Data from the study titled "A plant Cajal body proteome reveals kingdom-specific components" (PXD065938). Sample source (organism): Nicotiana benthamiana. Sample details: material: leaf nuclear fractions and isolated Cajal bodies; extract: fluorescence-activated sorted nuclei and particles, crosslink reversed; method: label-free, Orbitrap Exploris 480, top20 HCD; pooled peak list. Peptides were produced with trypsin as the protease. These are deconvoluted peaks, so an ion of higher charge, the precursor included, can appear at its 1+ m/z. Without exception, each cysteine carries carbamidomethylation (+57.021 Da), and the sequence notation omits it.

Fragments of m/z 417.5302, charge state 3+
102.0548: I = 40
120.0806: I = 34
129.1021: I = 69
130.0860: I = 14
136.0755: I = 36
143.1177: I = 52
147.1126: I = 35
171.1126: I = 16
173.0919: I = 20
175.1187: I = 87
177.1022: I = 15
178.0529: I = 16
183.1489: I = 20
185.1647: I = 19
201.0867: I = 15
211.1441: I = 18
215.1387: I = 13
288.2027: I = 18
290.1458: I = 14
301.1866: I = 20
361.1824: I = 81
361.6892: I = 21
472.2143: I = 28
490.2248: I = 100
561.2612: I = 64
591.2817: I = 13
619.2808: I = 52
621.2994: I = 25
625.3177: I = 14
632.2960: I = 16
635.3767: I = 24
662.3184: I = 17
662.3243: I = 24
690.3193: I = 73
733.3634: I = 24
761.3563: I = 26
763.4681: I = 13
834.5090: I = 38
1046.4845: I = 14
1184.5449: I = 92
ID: GFREEAAEADR [0.99]
Modifications: none
Chemical formula: C51H79N17O20
Calculated mass: 1249.5687 Da
Error: +0.0 ppm
Bond coverage: 7 of 10
Measured neutral mass: 1249.569 Da
Peak assignments:
y1 175.1187
y2 290.1458
y3 361.1824
y4 490.2248
y5 561.2612
y6 632.2960
y9 1046.4845
b5 619.2808
b6 690.3193
b7 761.3563
y4-18 472.2143
a2 177.1022
a6 662.3243
a7 733.3634
EA-28 internal 173.0919
EA internal 201.0867
imm(E) 102.0548
imm(F) 120.0806